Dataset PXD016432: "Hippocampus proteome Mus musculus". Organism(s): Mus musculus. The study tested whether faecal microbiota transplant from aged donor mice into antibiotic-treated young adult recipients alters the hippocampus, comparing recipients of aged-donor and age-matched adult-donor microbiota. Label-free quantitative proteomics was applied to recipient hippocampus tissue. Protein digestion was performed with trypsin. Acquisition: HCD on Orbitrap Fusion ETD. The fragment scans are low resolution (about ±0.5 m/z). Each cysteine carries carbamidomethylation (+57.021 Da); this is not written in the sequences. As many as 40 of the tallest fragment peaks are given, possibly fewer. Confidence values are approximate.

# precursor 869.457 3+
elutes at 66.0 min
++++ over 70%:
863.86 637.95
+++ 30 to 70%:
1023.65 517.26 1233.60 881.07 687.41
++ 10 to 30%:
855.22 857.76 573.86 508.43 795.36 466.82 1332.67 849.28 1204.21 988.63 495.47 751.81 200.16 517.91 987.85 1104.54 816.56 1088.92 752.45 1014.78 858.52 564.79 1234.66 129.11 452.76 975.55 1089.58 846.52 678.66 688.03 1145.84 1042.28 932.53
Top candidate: [Carbamyl]-RPIAQWHTLQVEEEVDAMLAVK
Confidence: 0.50
Labelled peaks: {"y1-H2O": 129.11, "b1": 200.16, "b7++": 466.82, "b8++": 517.26, "b9++": 573.86, "b10++": 637.95, "b11++": 687.41, "b12++": 751.81, "b6": 795.36, "b13++": 816.56, "y8": 846.52, "b14++": 881.07, "b7": 932.53, "y9": 975.55, "b16++": 987.85, "b17++": 1023.65, "b18++": 1088.92, "y10": 1104.54, "b19++": 1145.84, "y21++": 1204.21, "y11": 1233.60, "y11 isotope": 1234.66, "y12": 1332.67}